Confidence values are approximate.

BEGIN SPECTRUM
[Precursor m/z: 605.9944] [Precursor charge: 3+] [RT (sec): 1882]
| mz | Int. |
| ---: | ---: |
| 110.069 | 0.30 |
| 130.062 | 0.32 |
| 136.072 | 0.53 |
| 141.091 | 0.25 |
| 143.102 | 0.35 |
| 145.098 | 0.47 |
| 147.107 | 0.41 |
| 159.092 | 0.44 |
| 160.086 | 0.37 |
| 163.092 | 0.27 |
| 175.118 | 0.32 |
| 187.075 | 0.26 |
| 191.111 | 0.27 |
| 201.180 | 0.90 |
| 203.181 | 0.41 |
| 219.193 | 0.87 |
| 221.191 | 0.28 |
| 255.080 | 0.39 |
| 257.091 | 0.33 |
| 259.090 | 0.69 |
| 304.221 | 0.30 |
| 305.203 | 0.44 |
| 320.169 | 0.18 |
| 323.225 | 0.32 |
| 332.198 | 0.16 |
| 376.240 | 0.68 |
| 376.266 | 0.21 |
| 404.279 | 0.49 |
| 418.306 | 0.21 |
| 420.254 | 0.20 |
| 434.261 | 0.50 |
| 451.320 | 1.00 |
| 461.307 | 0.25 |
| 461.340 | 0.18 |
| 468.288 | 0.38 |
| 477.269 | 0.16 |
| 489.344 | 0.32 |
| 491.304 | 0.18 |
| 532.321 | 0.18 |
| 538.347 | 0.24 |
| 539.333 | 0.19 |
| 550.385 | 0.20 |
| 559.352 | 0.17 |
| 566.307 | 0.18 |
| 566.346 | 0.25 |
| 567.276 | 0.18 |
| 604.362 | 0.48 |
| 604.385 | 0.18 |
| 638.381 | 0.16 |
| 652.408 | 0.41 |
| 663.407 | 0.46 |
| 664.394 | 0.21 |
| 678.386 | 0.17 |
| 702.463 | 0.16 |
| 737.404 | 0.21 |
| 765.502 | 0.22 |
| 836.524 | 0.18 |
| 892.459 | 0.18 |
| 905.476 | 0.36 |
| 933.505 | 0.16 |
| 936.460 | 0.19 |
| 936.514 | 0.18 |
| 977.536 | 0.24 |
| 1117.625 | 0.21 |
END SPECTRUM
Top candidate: [+304.2054]-AIDWDTFPDK[+304.2054], 0.99
Intensity explained: 18% | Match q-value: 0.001 | Measured neutral mass: 1814.961 Da | Order taken from the database: A1-I2, W4-D5, T6-F7
What each peak is: 451.320 = y1, 604.362 = b3, 663.407 = y3, 159.092 = immonium W, 905.476 = b5, 489.344 = b2, 566.346 = y2, 461.340 = a2, 332.198 = y3 2+

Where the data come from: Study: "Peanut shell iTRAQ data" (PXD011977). The sample material stems from Arachis hypogaea. The sample: run type: fraction series; material: shell; extract: high-pH reversed-phase peptide fraction; itraq channels: mixed treatment conditions. Proteins were cut into peptides with trypsin. Acquisition was done on TripleTOF 5600.